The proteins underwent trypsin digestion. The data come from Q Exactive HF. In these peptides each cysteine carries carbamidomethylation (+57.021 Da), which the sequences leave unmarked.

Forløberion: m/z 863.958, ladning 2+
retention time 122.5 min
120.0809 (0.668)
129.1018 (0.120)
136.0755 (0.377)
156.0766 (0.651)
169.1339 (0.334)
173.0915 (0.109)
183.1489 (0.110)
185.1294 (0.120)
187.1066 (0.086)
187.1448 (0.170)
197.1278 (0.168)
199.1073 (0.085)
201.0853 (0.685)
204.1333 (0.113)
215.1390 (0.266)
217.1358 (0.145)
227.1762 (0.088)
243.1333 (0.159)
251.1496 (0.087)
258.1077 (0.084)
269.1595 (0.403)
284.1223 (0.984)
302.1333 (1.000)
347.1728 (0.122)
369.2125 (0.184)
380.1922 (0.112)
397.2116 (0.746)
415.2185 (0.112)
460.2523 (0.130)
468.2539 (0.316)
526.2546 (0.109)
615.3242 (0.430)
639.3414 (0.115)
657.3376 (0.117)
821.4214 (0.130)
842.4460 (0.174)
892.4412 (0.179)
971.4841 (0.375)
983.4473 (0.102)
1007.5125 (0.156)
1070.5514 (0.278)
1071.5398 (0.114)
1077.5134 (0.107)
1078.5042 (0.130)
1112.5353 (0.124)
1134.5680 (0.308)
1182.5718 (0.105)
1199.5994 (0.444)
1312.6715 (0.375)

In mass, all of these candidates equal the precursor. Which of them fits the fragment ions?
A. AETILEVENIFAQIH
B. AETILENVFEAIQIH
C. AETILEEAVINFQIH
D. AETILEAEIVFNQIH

Selected: A, AETILEVENIFAQIH. b and y ions matched to peaks: 14 for A, 10 for B, 10 for C and 10 for D.

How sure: 0.99
Marked peaks: 156.0766: y1; 269.1595: y2; 397.2116: y3; 468.2539: y4; 615.3242: y5; 842.4460: y7; 971.4841: y8; 1070.5514: y9; 1199.5994: y10; 1312.6715: y11; 201.0853: b2; 302.1333: b3; 415.2185: b4; 657.3376: b6; 251.1496: y2-H2O; 380.1922: y3-NH3; 1182.5718: y10-NH3; 284.1223: b3-H2O; 639.3414: b6-H2O; 173.0915: a2; 187.1448: TI-CO internal; 197.1278: TI-H2O internal; 215.1390: TI internal; 227.1762: IL internal; 243.1333: LE internal; 460.2523: IFAQ internal; 120.0809: imm(F)